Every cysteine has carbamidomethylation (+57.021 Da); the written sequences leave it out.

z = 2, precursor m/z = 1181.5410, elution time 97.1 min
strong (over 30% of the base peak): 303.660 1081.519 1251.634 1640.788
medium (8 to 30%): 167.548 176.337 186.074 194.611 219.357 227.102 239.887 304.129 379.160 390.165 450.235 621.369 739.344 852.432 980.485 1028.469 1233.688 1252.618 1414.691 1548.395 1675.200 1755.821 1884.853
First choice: ASYGVEDPEYAVTQLAQTTM[Dioxidation]R
Confidence: probable
Elemental formula: C100H156N26O38S; Calculated monoisotopic mass: 2361.0795 Da; Precursor error: -5.1 ppm; Matched intensity: 67%; Source protein: Stomatin-like protein 2, mitochondrial (STOML2, Q9UJZ1); Taxon: Homo sapiens; Observed mass: 2361.067 Da
Assigned peaks: y6 739.344 | y7 852.432 | y8 980.485 | y9 1081.519 | y11 1251.634 | y12 1414.691 | y14 1640.788 | y15 1755.821 | y16 1884.853 | b4 379.160 | b3-H2O 304.129 | internal-PE 227.102 | internal-PEY 390.165

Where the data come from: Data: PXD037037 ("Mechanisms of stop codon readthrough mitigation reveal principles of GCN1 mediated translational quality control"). Species listed for the study: Caenorhabditis elegans and Homo sapiens. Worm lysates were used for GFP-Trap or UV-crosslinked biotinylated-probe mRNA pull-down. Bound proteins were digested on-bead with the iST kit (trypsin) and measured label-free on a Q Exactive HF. enzyme=trypsin. Spectra from Q Exactive HF, fragmentation method HCD.